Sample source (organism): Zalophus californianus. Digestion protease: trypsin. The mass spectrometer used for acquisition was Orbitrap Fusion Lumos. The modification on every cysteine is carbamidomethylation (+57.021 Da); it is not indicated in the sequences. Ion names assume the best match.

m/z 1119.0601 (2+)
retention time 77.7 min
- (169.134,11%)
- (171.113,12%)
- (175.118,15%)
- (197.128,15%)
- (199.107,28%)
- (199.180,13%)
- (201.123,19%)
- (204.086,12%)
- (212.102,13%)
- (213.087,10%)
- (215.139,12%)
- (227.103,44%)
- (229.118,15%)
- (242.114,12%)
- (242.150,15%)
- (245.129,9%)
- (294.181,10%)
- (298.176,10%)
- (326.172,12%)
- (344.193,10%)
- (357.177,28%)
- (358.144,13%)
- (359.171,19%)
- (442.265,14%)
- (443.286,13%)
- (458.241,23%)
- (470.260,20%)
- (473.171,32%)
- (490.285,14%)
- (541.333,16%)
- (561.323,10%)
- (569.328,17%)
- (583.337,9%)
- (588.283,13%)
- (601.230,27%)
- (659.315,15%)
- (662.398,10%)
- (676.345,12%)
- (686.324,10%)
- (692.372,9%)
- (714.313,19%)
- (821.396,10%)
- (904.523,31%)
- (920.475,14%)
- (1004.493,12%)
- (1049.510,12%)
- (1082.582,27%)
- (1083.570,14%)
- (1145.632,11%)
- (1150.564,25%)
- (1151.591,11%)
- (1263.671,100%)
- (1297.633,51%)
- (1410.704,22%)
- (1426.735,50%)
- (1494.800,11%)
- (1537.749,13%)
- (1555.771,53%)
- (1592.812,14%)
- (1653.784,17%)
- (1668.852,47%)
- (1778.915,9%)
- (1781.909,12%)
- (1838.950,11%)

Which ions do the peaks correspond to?
a_2+ = 199.180, y_4+ = 490.285, y_5+ = 561.323, y_6+ = 692.372, y_7+ = 821.396, y_8+ = 920.475, y_9+ = 1049.510, y_10+ = 1150.564, y_11+ = 1297.633, y_12+ = 1410.704, y_14+ = 1653.784

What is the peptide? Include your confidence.
LIPEMDQIFTEVEMATLEK
Chance of being right: 0.99

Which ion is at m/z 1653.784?
The ion observed at m/z 1653.784 is y_14+. It represents the last 14 residues (DQIFTEVEMATLEK), charge 1+.

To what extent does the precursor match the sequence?
theoretical_mz=1119.0576; error=+2.2 ppm.

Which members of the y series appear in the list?
y4, y5, y6, y7, y8, y9, y10, y11, y12 and y14.

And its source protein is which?
Hypoxia up-regulated protein 1 (HYOU1, A0A6J2BYW2), residues 841 to 859.